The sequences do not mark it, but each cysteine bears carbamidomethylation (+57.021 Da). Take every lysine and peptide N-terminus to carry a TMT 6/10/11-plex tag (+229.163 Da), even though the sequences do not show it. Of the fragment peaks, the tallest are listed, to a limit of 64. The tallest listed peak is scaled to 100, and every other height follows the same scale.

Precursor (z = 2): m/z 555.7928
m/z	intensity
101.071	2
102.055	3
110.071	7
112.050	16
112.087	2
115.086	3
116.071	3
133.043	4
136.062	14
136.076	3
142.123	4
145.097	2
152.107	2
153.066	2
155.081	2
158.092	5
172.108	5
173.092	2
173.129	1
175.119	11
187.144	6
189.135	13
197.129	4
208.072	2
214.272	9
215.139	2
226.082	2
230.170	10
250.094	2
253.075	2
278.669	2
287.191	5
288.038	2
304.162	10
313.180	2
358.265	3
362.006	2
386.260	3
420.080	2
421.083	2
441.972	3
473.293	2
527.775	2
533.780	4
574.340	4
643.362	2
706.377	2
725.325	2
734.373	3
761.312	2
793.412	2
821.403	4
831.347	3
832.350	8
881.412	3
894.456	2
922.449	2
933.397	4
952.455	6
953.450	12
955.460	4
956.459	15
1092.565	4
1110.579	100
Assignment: GVSTCSTR[Methyl] [40%]
Neutral mass: 1109.571 Da
Peaks accounted for: C(cam) immonium (133.043); y1-NH3 (172.108); y1 (189.135); intact tag (230.170); b1 (287.191); a2 (358.265); b2 (386.260); b3 (473.293); b4 (574.340); a5 (706.377); y6 (725.325); b5 (734.373); a6 (793.412); b6 (821.403); a7 (894.456); b7 (922.449); precursor (1110.579)

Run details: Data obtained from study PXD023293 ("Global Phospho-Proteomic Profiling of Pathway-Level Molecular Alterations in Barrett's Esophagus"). Biological source: Homo sapiens. Recorded for this sample: material: esophageal biopsy; multiplexed: Barrett's esophagus, paired adjacent normal and non-Barrett's control biopsies. The protease here was trypsin. The instrument was Q Exactive HF-X. Where isotope peaks gave a fragment's charge, it was converted to its singly charged m/z.